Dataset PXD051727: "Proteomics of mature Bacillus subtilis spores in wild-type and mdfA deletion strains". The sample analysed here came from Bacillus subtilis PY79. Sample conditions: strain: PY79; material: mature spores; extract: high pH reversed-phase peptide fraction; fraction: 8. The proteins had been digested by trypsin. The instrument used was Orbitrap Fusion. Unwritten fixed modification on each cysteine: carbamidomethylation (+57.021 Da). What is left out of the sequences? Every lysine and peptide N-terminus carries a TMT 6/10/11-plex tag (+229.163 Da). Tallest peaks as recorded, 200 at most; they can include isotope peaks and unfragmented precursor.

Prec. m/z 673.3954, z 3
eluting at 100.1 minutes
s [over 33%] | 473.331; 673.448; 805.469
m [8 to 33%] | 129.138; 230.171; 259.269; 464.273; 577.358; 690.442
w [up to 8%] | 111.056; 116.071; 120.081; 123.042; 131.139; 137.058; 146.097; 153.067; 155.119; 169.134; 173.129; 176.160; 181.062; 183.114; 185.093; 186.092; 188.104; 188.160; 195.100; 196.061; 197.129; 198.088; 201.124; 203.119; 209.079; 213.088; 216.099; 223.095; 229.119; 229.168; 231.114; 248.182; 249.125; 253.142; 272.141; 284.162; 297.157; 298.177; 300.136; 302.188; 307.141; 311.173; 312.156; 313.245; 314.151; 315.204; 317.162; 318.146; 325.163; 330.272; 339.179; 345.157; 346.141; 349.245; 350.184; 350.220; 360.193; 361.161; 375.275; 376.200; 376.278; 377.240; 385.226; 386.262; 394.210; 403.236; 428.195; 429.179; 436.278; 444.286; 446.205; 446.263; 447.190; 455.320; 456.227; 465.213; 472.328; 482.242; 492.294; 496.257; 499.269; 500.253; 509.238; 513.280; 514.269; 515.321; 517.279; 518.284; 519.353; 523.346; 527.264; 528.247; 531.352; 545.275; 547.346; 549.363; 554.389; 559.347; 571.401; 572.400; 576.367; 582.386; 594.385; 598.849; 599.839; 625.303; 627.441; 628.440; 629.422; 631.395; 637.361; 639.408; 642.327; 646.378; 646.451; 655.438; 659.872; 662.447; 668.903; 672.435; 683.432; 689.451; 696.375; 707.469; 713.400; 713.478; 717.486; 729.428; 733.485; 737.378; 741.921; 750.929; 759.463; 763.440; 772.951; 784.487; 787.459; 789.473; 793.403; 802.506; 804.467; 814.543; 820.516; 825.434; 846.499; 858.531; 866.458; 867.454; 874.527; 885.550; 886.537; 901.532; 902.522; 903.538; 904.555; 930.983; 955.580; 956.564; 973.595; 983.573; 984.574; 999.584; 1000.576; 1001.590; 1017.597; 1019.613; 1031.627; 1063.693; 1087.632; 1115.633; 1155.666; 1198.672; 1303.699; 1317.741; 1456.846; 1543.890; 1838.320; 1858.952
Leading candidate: FSILDPVNTFT(-18.01)VPK (confidence 85%)
Monoisotopic mass: 2017.1654 Da; Error: -0.5 ppm; Organism: Bacillus subtilis; Order not fixed by the main ion series: none
Fragment annotation: 376.278 = y1, 473.331 = y2, 572.400 = y3, 655.438 = y4, 802.506 = y5, 1017.597 = y7, 377.240 = b1, 464.273 = b2, 577.358 = b3, 690.442 = b4, 805.469 = b5, 902.522 = b6, 1001.590 = b7, 1115.633 = b8, 455.320 = y2-18, 554.389 = y3-18, 885.550 = y6-18, 999.584 = y7-18, 1000.576 = y7-17, 598.849 = y9-17^2, 446.263 = b2-18, 559.347 = b3-18, 787.459 = b5-18, 983.573 = b7-18, 1198.672 = b9-18, 349.245 = a1, 436.278 = a2, 549.363 = a3, 662.447 = a4, 874.527 = a6, 973.595 = a7, 155.119 = internal-T(-18.01)V-28, 169.134 = internal-PV-28, 173.129 = internal-SI-28, 183.114 = internal-T(-18.01)V, 185.093 = internal-DP-28, 188.104 = internal-NT-28, 197.129 = internal-PV, 198.088 = internal-NT-18, 201.124 = internal-SI, 203.119 = internal-FT(-18.01)-28, 213.088 = internal-DP, 216.099 = internal-NT, 229.119 = internal-LD, 231.114 = internal-FT(-18.01), 249.125 = internal-TF, 311.173 = internal-PVN, 312.156 = internal-DPV, 446.205 = internal-NTFT(-18.01), 642.327 = internal-PVNTFT(-18.01), 120.081 = immonium F, 230.171 = whole tag, 129.138 = reporter, 131.139 = reporter, 984.574 = b7-18 13C